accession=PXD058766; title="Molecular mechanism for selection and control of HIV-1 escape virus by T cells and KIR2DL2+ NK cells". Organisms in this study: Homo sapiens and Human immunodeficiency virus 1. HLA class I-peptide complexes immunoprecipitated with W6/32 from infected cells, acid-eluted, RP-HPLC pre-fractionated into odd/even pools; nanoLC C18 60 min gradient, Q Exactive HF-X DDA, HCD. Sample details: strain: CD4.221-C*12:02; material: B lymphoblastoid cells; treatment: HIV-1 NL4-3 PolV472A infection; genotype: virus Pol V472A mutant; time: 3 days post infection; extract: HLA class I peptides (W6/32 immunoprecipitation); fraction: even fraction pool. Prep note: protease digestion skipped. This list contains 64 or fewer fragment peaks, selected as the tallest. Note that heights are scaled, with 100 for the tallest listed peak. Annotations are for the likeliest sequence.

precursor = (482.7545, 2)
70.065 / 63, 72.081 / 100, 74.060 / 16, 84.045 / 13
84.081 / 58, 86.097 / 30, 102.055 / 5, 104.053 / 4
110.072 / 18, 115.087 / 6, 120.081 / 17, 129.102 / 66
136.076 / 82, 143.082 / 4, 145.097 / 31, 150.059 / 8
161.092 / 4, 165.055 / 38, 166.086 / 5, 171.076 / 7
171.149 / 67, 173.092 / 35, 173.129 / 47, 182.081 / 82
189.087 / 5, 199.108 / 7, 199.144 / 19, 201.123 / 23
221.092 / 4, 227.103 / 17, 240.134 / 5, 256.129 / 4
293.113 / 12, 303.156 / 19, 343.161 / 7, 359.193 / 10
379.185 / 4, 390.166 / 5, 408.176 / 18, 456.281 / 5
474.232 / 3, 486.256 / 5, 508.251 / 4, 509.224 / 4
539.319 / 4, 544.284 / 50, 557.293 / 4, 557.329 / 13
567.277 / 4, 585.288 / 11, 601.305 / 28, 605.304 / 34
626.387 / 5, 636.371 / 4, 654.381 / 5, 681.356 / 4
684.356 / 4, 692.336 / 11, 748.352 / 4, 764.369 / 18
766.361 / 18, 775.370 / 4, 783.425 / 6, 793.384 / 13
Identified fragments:
182.081,y1
408.176,y3
509.224,y4
766.361,y6
199.144,b2
456.281,b4
557.329,b5
654.381,b6
783.425,b7
293.113,y2-H2O
390.166,y3-H2O
748.352,y6-H2O
539.319,b5-H2O
636.371,b6-H2O
171.149,a2
626.387,a6
199.108,internal TP
227.103,internal PE
359.193,internal KET
70.065,imm(P)
72.081,imm(V)
74.060,imm(T)
84.045,imm(E-H2O)
84.081,imm(K-NH3)
102.055,imm(E)
136.076,imm(Y)
Candidates, best first:
  VVKETPEY [0.99]
Mods: none | Bonds covered: 5 of 7 | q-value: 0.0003 | Protein's organism: Homo sapiens | Precursor neutral mass: 963.494 Da | Order not shown by the fragments: K3-E4